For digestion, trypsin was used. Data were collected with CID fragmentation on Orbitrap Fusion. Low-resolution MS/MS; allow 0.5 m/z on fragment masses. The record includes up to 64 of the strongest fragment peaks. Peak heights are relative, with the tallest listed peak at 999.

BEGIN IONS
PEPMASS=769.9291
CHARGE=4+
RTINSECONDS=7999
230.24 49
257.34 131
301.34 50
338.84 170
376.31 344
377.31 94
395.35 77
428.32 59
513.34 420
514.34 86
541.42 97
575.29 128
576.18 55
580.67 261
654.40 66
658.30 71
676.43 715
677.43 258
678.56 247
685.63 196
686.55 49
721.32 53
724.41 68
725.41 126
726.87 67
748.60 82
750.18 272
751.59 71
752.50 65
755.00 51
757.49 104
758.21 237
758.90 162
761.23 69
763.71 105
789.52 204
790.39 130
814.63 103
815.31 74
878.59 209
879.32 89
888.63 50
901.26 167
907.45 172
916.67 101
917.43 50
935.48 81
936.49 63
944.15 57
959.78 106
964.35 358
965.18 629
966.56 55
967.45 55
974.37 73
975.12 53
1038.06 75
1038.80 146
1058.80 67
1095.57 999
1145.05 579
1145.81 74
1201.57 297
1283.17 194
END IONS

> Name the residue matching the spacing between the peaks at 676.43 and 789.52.
A residue mass of 113.08, that of leucine or isoleucine (L/I), matches the observed gap of 113.09.

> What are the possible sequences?
(+229.16)-VVIIDFSRPIEEQGDFNVIYHK(+229.16)
Probability: 99%
Not ruled out: -

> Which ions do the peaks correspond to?
m/z 257.34: y2^2
m/z 301.34: a1
m/z 338.84: y3^2
m/z 376.31: y1
m/z 377.31: y1+i
m/z 395.35: y4^2
m/z 428.32: b2
m/z 513.34: y2
m/z 514.34: y2+i
m/z 541.42: b3
m/z 575.29: y7^2
m/z 580.67: b8^2
m/z 654.40: b4
m/z 676.43: y3
m/z 677.43: y3+i
m/z 685.63: b10^2
m/z 721.32: y16^3
m/z 725.41: y10^2
m/z 750.18: b11^2
m/z 751.59: b5-H2O
m/z 789.52: y4
m/z 790.39: y4+i
m/z 814.63: b12^2
m/z 878.59: b13^2
m/z 901.26: b21^3
m/z 907.45: b14^2
m/z 916.67: b6
m/z 959.78: y14^2
m/z 964.35: b15^2
m/z 1095.57: b17^2
m/z 1145.05: b18^2
m/z 1201.57: b19^2
m/z 1283.17: b20^2

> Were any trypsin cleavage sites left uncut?
None were missed.